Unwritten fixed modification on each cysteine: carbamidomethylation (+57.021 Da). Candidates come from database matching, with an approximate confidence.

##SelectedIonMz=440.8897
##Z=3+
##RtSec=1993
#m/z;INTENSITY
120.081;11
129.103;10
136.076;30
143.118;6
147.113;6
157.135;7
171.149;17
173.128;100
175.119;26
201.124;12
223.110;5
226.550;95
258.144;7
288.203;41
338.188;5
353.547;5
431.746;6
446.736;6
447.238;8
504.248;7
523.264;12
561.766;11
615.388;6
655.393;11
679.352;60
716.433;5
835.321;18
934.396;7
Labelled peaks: y1 +R 175.119, y2 +I 288.203, y7(2+) 446.736, y8(2+) +D 504.248, y9(2+) +D 561.766, a2 171.149, immonium F 120.081
Match: VVDDGEFRDIR, probability 99%
Mods: none
Explained intensity: 22%
Bonds covered: 5 of 10
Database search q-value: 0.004
Order taken from the database: G5-D9

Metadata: The sample originates from Fomitopsis pinicola. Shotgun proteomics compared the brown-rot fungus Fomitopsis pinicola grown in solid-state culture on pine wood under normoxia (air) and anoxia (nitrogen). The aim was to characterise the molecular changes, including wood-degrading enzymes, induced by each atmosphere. The protease here was trypsin. The mass spectrometer used for acquisition was Orbitrap Exploris 480.